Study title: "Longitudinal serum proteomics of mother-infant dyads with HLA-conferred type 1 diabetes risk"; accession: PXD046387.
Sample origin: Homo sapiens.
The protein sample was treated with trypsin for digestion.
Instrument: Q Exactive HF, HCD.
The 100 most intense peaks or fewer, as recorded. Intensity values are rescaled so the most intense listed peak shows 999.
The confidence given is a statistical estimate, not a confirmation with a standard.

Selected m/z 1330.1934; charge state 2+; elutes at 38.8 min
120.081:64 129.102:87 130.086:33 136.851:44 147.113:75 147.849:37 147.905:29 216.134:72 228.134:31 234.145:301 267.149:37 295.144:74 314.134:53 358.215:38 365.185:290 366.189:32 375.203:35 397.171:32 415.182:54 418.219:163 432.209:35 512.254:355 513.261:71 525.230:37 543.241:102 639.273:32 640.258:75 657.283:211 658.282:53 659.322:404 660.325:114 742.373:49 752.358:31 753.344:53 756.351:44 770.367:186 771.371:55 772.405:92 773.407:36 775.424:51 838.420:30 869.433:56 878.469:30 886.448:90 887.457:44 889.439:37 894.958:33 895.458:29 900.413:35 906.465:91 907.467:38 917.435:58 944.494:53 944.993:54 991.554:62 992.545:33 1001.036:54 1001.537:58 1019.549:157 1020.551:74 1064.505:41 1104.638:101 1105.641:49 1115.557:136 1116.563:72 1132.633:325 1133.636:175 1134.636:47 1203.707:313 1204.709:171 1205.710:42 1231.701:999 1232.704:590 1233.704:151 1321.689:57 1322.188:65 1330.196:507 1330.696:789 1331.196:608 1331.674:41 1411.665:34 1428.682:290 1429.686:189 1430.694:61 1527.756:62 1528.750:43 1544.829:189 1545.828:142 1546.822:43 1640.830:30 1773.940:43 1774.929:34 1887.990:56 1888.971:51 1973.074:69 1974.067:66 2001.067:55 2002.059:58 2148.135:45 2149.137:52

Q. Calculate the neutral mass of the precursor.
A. Subtract 1.00728 from the m/z and multiply the result by 2: 2658.372 Da.

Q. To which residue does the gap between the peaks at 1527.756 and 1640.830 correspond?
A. The spacing comes out at 113.074. That corresponds to leucine or isoleucine (L/I), residue mass 113.084.

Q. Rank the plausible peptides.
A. FNRPFLMIIVPTDTQNIFFMSK
Conf.: near certain, 99%

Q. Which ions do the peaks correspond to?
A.
y1	147.113
y2	234.145
y3	365.185
y4	512.254
y5	659.322
y6	772.405
y7	886.448
y9	1115.557
y12	1428.682
y13	1527.756
y14	1640.830
b3	418.219
b6	775.424
b7	906.465
b8	1019.549
b9	1132.633
b10	1231.701
b13	1544.829
b15	1773.940
b16	1887.990
b16^2	944.494
b17	2001.067
b17^2	1001.036
b18	2148.135
y1-H2O	129.102
y1-NH3	130.086
y2-H2O	216.134
y12-NH3	1411.665
b7-NH3	889.439
b15-H2O^2	878.469
a8	991.554
a9	1104.638
a10	1203.707
a17	1973.074
precursor-NH3^2	1321.689
precursor^2	1330.196
internal NI	228.134
internal FF-CO	267.149
internal FF	295.144
internal PTD	314.134
internal PFL	358.215
internal NIF	375.203
internal PTDT	415.182
internal PTDTQ	543.241
internal PTDTQN	657.283
imm F	120.081
y3 isotope	366.189
y4 isotope	513.261
internal PTDTQN isotope	658.282
y5 isotope	660.325
y6 isotope	773.407
y7 isotope	887.457
b7 isotope	907.467
b16^2 isotope	944.993
b17^2 isotope	1001.537
b8 isotope	1020.551
a9 isotope	1105.641
y9 isotope	1116.563
b9 isotope	1133.636
b9 2nd isotope	1134.636
a10 isotope	1204.709
a10 2nd isotope	1205.710
b10 isotope	1232.704
b10 2nd isotope	1233.704
precursor-NH3^2 isotope	1322.188
precursor^2 isotope	1330.696
precursor^2 2nd isotope	1331.196
y12 isotope	1429.686
y12 2nd isotope	1430.694
y13 isotope	1528.750
b13 isotope	1545.828
b13 2nd isotope	1546.822
b15 isotope	1774.929
a17 isotope	1974.067
b17 isotope	2002.059
b18 isotope	2149.137